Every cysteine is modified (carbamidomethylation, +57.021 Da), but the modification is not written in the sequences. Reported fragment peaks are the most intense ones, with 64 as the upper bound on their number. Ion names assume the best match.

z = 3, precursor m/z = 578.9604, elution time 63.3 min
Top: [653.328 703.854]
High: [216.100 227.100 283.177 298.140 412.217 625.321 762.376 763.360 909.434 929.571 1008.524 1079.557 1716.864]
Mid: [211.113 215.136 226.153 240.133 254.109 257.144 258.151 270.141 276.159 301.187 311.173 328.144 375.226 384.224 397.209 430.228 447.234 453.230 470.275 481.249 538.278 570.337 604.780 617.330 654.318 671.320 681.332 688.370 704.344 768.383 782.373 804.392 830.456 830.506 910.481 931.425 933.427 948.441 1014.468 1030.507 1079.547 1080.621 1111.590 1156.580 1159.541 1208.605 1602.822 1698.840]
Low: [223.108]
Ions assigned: 653.328 is y11^2; 703.854 is y12^2; 762.376 is y6; 909.434 is y7; 625.321 is y5; 1079.557 is y9; 216.100 is b3; 1008.524 is y8; 298.140 is int PEA; 412.217 is b5-H2O; 397.209 is int PEAV; 1208.605 is y10; 276.159 is y2; 311.173 is b4-H2O; 538.278 is y4; 430.228 is b5; 375.226 is y3; 1602.822 is y14-H2O
Peptide candidates:
1) GGTLTPEAVFHSYVEK: high
Mods: none; Calculated monoisotopic mass: 1733.8625 Da; Intensity explained: 52%; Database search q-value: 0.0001; Order not shown by the fragments: G1-T3, E15-K16

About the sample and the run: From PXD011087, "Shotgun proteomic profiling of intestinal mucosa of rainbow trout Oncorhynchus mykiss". The material is from Oncorhynchus mykiss. Experimental condition: material: posterior intestinal mucosa; treatment: Yersinia ruckeri biotype 1 (CSF007-82) bath exposure; time: 3 days post exposure; extract: FASP tryptic digest. Protease: trypsin. Data acquired on TripleTOF 5600.